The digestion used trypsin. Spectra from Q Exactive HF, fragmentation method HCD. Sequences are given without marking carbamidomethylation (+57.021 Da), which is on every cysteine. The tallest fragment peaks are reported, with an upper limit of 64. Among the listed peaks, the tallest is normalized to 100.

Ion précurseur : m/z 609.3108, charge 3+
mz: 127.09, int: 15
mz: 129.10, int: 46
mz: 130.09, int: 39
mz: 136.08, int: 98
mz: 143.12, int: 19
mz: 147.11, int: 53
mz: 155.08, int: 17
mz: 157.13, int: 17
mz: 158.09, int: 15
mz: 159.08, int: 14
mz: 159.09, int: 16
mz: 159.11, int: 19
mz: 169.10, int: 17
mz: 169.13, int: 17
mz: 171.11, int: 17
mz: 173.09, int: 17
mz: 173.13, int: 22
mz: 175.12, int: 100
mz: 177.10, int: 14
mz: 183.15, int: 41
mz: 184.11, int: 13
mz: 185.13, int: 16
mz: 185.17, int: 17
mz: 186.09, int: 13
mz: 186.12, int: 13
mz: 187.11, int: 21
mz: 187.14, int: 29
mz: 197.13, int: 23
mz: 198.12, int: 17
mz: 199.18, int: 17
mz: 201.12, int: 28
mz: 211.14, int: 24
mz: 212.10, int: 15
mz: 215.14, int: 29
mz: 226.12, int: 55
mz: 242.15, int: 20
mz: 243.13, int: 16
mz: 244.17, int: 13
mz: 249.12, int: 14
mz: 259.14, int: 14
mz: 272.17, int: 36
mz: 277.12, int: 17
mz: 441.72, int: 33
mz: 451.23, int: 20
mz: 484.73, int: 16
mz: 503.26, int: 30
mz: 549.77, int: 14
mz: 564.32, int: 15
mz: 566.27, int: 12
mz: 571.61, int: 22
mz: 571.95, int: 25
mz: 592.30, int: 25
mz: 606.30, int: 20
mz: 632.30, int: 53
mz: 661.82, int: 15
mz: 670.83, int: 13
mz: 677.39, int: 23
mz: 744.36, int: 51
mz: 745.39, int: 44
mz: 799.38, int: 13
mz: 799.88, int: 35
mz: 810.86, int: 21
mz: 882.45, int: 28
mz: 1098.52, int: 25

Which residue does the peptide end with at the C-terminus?
Arginine [R].

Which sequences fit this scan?
  LPQFELSEHLEAQER: 99%

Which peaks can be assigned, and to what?
175.12 = y1, 503.26 = y4, 632.30 = y5, 745.39 = y6, 882.45 = y7, 441.72 = y7++, 1098.52 = y9, 549.77 = y9++, 606.30 = y10++, 670.83 = y11++, 744.36 = y12++, 571.61 = y14+++, 211.14 = b2, 158.09 = y1-NH3, 661.82 = y11-H2O++, 799.38 = y13-H2O++, 799.88 = y13-NH3++, 183.15 = a2, 451.23 = int HLEA, 571.95 = y14+++ M+1